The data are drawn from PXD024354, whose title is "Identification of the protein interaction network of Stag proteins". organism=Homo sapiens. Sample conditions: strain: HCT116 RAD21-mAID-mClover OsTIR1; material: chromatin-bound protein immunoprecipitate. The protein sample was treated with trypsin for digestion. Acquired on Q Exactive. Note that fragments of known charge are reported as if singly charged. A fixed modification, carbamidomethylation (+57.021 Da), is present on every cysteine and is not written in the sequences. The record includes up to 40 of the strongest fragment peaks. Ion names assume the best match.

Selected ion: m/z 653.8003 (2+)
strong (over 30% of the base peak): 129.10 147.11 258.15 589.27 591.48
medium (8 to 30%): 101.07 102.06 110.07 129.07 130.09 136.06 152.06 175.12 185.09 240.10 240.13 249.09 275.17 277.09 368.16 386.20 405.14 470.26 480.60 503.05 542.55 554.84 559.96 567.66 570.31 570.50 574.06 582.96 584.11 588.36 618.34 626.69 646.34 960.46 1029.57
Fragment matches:
mz,ion
147.11,y1 +K
275.17,y2 +Q
646.34,y5 +LEE
277.09,b2 +M[Oxidation]E
405.14,b3 +Q
129.10,y1-H2O
130.09,y1-NH3
258.15,y2-NH3
386.20,y3-H2O
249.09,a2
101.07,Imm-Q
102.06,Imm-E
Hits:
1. M[Oxidation]EQQQLEEQK - high, 99%
Calculated mass: 1305.5871 Da
From protein: Lymphoid-specific helicase (HELLS, Q9NRZ9)
Position in protein: 86-95
Protein's organism: Homo sapiens
Precursor neutral mass: 1305.586 Da
Residues the ladder does not order: M1-E2, L6-E8